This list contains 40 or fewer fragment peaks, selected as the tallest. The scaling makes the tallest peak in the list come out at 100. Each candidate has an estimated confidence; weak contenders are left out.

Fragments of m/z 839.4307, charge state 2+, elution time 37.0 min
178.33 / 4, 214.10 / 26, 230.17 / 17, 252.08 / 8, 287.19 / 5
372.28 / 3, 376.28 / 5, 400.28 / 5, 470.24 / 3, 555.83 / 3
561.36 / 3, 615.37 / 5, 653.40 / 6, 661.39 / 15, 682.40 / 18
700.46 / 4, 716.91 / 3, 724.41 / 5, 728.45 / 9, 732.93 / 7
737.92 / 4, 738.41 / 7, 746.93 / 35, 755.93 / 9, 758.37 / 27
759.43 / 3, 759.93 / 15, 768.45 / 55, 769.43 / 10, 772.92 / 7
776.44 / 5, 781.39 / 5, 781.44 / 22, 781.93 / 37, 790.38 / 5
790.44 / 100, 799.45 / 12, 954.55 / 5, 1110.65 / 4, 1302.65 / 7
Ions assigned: 287.19 [b1], 400.28 [b2], 615.37 [b5], 728.45 [b6], 954.55 [b8], 1110.65 [b9], 555.83 [b9++], 682.40 [b11++], 746.93 [b12++], 470.24 [y4-H3PO4], 737.92 [b12-H2O++], 738.41 [b12-NH3++], 372.28 [a2], 700.46 [a6], 790.44 [p-H3PO4++], 230.17 [cleaved tag]
ID: [+229.1629]-GLGTGLPERPRES[+79.9663] (confident, 99%)
PTMs: a TMT 6/10/11-plex tag on the N-terminus and phosphorylation on S13
Elemental formula: C65[13C]4H118N20[15N]O25P
Monoisotopic mass: 1676.8450 Da
From protein: Junctophilin-2 (Jph2, Q9ET78)
Species: Mus musculus

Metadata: Species of origin: Mus musculus. Recorded for this sample: strain: C57BL/6J; material: quadriceps muscle; extract: TiO2 phosphopeptide enrichment (acetyl-lysine flow-through); sex: male; mixed groups: young, aged, aged + Corylin, pooled reference. Enzyme used for proteolysis: trypsin. Measurements were performed with Orbitrap Fusion Lumos as the instrument.